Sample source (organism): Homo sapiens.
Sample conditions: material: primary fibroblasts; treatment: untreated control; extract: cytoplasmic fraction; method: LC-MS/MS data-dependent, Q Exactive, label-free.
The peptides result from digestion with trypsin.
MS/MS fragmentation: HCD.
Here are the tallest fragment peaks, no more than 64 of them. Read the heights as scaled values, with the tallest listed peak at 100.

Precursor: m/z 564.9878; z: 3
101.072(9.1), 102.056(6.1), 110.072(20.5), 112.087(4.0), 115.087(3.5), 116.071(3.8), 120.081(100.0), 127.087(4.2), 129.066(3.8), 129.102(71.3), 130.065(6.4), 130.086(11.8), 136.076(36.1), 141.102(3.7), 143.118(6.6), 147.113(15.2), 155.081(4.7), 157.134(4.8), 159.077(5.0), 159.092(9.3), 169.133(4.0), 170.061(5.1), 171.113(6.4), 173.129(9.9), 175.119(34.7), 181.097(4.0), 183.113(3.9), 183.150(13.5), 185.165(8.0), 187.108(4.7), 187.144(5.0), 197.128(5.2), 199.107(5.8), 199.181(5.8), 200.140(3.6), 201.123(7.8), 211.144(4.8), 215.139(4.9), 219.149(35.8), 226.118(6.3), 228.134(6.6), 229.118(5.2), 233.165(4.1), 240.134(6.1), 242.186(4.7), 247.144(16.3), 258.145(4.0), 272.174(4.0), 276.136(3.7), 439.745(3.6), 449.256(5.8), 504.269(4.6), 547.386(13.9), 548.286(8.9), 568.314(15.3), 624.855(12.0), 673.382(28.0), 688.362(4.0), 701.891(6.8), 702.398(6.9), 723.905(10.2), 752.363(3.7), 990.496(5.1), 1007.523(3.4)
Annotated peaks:
175.119	y1
439.745	y7^2
1007.523	y8
504.269	y8^2
568.314	y9^2
624.855	y10^2
673.382	y11^2
449.256	y11^3
723.905	y12^2
247.144	b2
990.496	y8-NH3
219.149	a2
171.113	internal-TP-CO
173.129	internal-VT-CO
181.097	internal-TP-H2O
183.113	internal-VT-H2O
183.150	internal-PL-CO
199.107	internal-TP
201.123	internal-VT
211.144	internal-PL
240.134	internal-KE-H2O
242.186	internal-LK
258.145	internal-KE
102.056	Imm-E
112.087	Imm-R-NH3
120.081	Imm-F
136.076	Imm-Y
Possible peptides:
#1 FVTPLKEALEAYRR | confident
Calculated monoisotopic mass: 1691.9359 Da; Precursor mass error: +3.4 ppm; Intensity explained: 56%; Backbone bonds with an ion: 7 of 13; Order not fixed by the main ion series: F1-V2, A8-R13